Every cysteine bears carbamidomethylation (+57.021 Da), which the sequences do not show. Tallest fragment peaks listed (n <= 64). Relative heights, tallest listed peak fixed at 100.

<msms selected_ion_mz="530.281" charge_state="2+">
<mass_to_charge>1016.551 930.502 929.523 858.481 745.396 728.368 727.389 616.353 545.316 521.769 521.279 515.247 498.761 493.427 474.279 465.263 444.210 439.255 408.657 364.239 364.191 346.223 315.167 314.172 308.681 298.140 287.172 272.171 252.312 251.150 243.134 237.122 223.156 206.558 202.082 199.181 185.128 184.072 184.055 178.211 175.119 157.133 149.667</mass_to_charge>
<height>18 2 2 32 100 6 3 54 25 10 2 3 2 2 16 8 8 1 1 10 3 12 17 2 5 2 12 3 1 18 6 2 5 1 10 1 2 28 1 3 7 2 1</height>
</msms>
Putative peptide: [+43.0058]-SAIEAAGNKR (90%)
Modifications: carbamylation on the N-terminus
Calculated monoisotopic mass: 1058.5469 Da
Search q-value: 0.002
Fragment matches: y7 at 745.396, y6 at 616.353, y8 at 858.481, b2-H2O at 184.072, y5 at 545.316, b3 at 315.167, y4 at 474.279, a3 at 287.172, parent-NH3++ at 521.769, b2 at 202.082, b4 at 444.210, y9++ at 465.263, y1 at 175.119, internal IE at 243.134, y7-NH3 at 728.368, y6++ at 308.681, b5 at 515.247, y7-H2O at 727.389, internal AI-CO at 157.133, y9 at 929.523, internal AIE at 314.172, internal AI at 185.128, parent-H2O++ at 521.279

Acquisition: The study covers Spodoptera frugiperda and Trichoplusia ni. Conditions of this sample: strain: High Five; material: cells; extract: tryptic peptides, high pH reversed-phase prefractionated; method: MaxQuant Andromeda peak list, HCD FTMS. Proteins were digested with trypsin. Note that fragments of known charge are reported as if singly charged.